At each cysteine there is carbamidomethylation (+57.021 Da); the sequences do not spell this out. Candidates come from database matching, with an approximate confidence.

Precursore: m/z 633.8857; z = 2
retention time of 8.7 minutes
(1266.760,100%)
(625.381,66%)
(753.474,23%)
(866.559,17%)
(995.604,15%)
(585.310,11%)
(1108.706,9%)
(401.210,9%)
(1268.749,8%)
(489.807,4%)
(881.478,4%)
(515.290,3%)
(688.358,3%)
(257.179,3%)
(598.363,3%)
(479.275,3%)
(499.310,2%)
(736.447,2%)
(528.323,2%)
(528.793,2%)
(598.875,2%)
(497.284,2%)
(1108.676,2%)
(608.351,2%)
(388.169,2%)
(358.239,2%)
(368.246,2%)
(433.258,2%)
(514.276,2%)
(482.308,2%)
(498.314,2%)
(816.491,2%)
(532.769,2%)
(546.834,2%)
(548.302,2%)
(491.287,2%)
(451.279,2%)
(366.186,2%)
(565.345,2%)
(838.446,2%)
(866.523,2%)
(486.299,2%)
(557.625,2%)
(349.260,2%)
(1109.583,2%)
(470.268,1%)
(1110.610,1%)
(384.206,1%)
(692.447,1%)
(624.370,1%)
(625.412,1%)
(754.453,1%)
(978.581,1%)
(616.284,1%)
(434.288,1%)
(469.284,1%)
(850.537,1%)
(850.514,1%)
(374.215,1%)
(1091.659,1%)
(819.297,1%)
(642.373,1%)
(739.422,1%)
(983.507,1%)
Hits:
* ASLELKPQKPR (prob. 99%)
Mods: none | Calculated mass: 1265.7456 Da | Intensity explained: 70% | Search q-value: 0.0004 | Neutral mass: 1265.757 Da | Order taken from the database: L3-E4, Q8-K9
Identified fragments: prec (1266.760); y5 (625.381); y6 (753.474); y7 (866.559); b9 (995.604); b4 (401.210); y10²⁺ (598.363); y6-NH3 (736.447); y4 (528.323); y9 (1108.676); y5-NH3 (608.351); int(KPQK) (482.308); b10²⁺ (546.834); b6-H2O (624.370); b9-NH3 (978.581); y9-NH3 (1091.659); b6 (642.373); b7 (739.422)

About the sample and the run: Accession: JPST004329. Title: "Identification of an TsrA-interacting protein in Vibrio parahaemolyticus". Experimental condition: organism: Vibrio parahaemolyticus; strain: RIMD2210633. The peptides come from proteins digested with trypsin.